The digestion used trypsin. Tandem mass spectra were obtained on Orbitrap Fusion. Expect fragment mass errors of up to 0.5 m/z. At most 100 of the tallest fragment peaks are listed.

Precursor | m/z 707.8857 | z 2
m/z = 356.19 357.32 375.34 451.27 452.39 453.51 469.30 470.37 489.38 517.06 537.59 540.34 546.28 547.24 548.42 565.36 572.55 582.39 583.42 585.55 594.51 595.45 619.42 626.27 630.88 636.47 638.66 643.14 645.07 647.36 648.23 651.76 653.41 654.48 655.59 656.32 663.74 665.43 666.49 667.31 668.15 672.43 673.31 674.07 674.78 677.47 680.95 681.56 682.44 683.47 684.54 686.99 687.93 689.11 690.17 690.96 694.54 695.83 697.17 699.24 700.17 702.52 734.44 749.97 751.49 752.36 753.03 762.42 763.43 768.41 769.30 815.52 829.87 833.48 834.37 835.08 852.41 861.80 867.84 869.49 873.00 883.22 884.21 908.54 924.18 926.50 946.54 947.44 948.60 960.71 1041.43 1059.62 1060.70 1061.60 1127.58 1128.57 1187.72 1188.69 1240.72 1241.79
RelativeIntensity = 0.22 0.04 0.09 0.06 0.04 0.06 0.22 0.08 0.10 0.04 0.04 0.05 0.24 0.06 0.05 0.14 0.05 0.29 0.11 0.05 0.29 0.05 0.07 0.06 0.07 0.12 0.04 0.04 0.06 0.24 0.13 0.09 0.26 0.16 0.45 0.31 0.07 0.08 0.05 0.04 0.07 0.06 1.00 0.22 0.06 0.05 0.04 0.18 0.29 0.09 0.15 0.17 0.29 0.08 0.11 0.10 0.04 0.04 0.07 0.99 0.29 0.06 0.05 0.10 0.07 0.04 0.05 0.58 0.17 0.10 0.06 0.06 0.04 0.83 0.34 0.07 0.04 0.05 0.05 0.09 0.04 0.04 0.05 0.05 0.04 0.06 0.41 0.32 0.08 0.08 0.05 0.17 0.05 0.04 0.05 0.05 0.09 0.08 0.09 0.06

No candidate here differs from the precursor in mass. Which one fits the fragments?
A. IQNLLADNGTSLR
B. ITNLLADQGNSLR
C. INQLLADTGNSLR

Option C: INQLLADTGNSLR. Matched b and y fragment ions: 14 for A, 10 for B and 20 for C.

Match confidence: 99%
Peak annotations:
356.19,b3
375.34,y3
451.27,b4-H2O
469.30,b4
470.37,b4 isotope
489.38,y4
546.28,y5
547.24,y5 isotope
565.36,b5-NH3
582.39,b5
583.42,b5 isotope
594.51,y11++
636.47,b6-NH3
647.36,y6
648.23,y6 isotope
653.41,b6
699.24,precursor-H2O++
751.49,b7-NH3
752.36,b7-NH3 isotope
762.42,y7
763.43,y7 isotope
768.41,b7
769.30,b7 isotope
833.48,y8
834.37,y8 isotope
852.41,b8-NH3
869.49,b8
908.54,b9-H2O
926.50,b9
946.54,y9
1059.62,y10
1060.70,y10 isotope
1127.58,b11
1187.72,y11
1188.69,y11 isotope
1240.72,b12
1241.79,b12 isotope